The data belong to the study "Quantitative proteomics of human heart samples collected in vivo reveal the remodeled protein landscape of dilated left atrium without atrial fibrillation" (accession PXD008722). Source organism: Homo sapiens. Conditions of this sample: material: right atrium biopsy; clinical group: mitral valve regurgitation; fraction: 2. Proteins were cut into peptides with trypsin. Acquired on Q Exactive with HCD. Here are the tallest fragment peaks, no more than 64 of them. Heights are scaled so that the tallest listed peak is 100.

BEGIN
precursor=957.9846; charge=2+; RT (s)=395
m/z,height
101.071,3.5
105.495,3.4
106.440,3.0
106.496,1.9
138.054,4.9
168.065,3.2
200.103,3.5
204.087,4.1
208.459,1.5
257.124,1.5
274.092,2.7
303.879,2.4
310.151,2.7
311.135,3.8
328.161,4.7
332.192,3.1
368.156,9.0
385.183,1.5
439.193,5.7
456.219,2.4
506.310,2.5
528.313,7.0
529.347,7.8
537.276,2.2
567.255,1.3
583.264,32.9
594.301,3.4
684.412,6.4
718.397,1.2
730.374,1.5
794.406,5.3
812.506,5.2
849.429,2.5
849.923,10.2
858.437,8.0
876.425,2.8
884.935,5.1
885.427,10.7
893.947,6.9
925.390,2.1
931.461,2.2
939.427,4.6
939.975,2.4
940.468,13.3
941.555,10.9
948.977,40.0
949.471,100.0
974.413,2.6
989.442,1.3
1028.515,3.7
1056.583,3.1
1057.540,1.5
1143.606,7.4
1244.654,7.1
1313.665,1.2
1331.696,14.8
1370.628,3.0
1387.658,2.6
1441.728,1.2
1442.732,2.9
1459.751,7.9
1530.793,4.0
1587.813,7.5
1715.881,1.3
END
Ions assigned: a1 101.071; b2 200.103; internal AQG 257.124; b3-H2O 310.151; b3-NH3 311.135; b3 328.161; y3 332.192; b4-NH3 368.156; b4 385.183; b5-NH3 439.193; b5 456.219; y5 528.313; b6-NH3 567.255; y6 684.412; y13^2 730.374; y15^2 794.406; y7 812.506; y16-H2O^2 849.429; y16-NH3^2 849.923; y16^2 858.437; b17-NH3^2 876.425; b17^2 884.935; y17-NH3^2 885.427; y17^2 893.947; y8 941.555; p-H2O^2 948.977; p-NH3^2 949.471; b10 974.413; y9 1056.583; y10 1143.606; y11 1244.654; y12-H2O 1313.665; y12 1331.696; b13-NH3 1370.628; b13 1387.658; y13-H2O 1441.728; y13-NH3 1442.732; y13 1459.751; y14 1530.793; y15 1587.813; y16 1715.881
First choice: QAQGAQSTSDEKRPVGQK (confident)
Elemental formula: C77H131N27O30 | Precursor mass error: -0.5 ppm | Matched intensity: 75% | Cleavages seen: 15 of 17 | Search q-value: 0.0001 | Protein's organism: Homo sapiens | Neutral mass: 1913.955 Da | Residues the ladder does not order: P14-V15, G16-Q17